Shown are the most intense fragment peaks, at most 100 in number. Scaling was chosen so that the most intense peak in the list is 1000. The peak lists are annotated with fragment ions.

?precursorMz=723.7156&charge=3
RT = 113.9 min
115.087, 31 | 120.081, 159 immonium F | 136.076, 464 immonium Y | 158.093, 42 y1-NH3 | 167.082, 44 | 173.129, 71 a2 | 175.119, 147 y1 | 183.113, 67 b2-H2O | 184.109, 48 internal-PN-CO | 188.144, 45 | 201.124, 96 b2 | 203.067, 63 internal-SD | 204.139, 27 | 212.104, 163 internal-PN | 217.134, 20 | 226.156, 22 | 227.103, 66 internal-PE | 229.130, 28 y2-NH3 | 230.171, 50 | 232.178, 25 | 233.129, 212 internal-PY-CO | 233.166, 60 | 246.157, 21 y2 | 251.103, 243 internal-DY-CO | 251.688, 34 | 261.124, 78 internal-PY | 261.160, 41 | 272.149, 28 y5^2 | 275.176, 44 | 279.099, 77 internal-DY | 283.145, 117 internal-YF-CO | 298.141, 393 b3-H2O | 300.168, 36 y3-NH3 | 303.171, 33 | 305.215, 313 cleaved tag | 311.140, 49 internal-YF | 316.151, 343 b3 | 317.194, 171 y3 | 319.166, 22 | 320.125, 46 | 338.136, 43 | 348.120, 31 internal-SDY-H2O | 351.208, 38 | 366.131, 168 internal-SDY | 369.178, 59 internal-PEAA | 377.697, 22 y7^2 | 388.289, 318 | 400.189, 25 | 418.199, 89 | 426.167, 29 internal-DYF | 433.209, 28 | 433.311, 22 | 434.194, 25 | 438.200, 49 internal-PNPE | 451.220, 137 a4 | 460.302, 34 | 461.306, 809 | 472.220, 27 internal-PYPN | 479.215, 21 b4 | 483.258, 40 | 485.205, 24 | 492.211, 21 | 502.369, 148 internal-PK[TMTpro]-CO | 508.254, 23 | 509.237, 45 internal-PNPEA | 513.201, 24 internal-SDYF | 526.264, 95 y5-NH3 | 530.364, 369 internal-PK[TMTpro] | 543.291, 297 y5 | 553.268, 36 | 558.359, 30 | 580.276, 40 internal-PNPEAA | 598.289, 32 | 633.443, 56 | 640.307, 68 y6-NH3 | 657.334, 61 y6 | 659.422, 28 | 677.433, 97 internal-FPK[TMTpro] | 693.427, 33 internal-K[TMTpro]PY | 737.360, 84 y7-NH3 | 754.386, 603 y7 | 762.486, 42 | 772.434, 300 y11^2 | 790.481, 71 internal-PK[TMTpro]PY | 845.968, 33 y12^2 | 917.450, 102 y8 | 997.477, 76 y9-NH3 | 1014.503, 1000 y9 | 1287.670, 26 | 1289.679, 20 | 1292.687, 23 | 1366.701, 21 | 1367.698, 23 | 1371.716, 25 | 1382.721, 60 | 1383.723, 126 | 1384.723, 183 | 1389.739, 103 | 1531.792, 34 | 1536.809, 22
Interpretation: LSDYFPK[TMTpro]PYPNPEAAR
ID confidence: almost certain
Competing matches: none found
Formula: C95[13C]7H150N22[15N]2O28
Theoretical neutral mass: 2168.1227 Da
Explained intensity: 72%
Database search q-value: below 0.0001
Protein's organism: Mus musculus
Precursor neutral mass: 2168.125 Da

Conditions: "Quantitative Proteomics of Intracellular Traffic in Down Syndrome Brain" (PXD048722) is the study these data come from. Taxonomy: Mus musculus. Sample conditions: strain: Ts65Dn x B6C3F1 offspring; material: cerebral cortex synaptic fraction; extract: Triton-insoluble synaptic fraction. The digest was prepared with trypsin. Measured on Orbitrap Fusion.